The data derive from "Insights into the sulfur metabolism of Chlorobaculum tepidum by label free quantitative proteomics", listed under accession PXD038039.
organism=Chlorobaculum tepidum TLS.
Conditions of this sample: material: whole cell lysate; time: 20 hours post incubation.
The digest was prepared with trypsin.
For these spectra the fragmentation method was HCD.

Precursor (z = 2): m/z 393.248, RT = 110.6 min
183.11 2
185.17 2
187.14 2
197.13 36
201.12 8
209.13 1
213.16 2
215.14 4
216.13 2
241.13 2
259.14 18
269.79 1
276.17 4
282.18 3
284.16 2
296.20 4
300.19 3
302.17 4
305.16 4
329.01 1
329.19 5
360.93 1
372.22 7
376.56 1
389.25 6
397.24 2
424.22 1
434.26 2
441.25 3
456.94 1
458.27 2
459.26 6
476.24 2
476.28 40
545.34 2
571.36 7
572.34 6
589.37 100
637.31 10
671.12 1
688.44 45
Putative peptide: PVISLTR
Conf.: 99%
Modifications: none | Elemental formula: C35H64N10O10 | Calculated mass: 784.4807 Da | Matched intensity: 87% | Bonds covered: 5 of 6 | Species: Chlorobaculum tepidum | Termini: one end was not made by the enzyme | Order not fixed by the main ion series: T6-R7
Labelled peaks:
183.11: IS-H2O internal
185.17: VI-CO internal
187.14: LT-CO internal
197.13: b2
201.12: IS internal
213.16: VI internal
215.14: LT internal
259.14: y2-NH3
276.17: y2
282.18: VIS-H2O internal
284.16: SLT-H2O internal
300.19: VIS internal
302.17: SLT internal
372.22: y3-NH3
389.25: y3
397.24: b4
458.27: y4-H2O
459.26: y4-NH3
476.28: y4
571.36: y5-H2O
572.34: y5-NH3
589.37: y5
688.44: y6